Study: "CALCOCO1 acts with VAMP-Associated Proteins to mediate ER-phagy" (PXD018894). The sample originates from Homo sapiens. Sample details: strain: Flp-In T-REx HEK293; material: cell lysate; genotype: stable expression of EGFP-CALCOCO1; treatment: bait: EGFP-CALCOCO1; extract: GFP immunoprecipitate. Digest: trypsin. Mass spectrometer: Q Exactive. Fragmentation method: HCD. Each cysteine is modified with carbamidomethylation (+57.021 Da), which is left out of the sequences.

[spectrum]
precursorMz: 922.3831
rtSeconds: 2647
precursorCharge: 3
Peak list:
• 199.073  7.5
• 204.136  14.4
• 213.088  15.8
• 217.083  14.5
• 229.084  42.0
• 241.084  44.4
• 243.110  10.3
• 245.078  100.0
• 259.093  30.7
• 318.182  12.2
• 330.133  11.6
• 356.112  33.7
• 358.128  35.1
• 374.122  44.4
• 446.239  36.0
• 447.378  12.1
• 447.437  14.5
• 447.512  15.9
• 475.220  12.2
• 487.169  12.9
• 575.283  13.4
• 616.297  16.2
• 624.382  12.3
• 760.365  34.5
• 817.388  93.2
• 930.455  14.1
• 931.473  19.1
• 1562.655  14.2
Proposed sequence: [Acetyl]-ADEEEDPTFEEENEEIGGGAEGGQGK
Certainty: 0.90
Other possibilities: n/a
Modifications: acetylation on the N-terminus
Elemental formula: C112H165N29O53
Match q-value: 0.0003
Protein match: Transcription initiation factor TFIID subunit 13 (TAF13, Q15543)
Taxon: Homo sapiens
Residues whose order the peaks leave open: A1-D2, E5-I16, G18-A20, G22-Q24, G25-K26
Identified fragments:
- y2, 204.136
- internal-DP, 213.088
- internal-DE-CO, 217.083
- b2, 229.084
- internal-EE-H2O, 241.084
- internal-GGQ, 243.110
- internal-DE, 245.078
- internal-EE, 259.093
- a3, 330.133
- internal-DEE-H2O, 356.112
- b3, 358.128
- internal-DEE, 374.122
- y5, 446.239
- internal-PTFE, 475.220
- b4, 487.169
- y6, 575.283
- y9, 760.365
- y10, 817.388